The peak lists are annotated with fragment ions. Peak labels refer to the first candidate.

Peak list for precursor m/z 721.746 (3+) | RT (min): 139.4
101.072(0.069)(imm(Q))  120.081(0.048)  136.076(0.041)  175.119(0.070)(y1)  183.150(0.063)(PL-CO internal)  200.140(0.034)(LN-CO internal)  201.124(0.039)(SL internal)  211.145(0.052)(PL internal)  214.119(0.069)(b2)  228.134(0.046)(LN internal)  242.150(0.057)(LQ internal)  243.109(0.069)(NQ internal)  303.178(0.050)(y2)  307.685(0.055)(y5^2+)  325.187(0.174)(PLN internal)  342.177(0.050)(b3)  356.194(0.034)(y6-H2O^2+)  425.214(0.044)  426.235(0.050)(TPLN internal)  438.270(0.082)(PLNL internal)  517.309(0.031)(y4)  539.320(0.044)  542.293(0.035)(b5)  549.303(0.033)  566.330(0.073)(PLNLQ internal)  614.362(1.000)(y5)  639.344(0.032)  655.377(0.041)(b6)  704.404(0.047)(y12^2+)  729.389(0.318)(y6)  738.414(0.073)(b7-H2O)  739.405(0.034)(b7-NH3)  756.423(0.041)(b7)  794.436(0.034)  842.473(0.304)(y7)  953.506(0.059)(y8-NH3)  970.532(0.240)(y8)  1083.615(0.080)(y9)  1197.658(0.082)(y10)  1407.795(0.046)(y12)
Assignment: VNQSLLTPLNLQIDPTIQR
How sure: 0.99
Molecular formula: C95H163N27O30
Monoisotopic mass: 2162.2059 Da
Explained intensity: 93%
Protein's organism: Homo sapiens
Measured neutral mass: 2162.216 Da
Residues whose order the peaks leave open: V1-N2, S4-L5, P8-L9, T16-I17

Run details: Sample origin: Homo sapiens. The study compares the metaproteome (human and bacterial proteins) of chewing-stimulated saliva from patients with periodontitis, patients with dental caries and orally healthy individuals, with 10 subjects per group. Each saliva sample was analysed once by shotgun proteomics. Conditions of this sample: material: stimulated saliva; extract: LysC and trypsin digest; method: nano-LC C18 reversed phase, Q Exactive HF, top12 DDA HCD. Precursor fragmentation: HCD.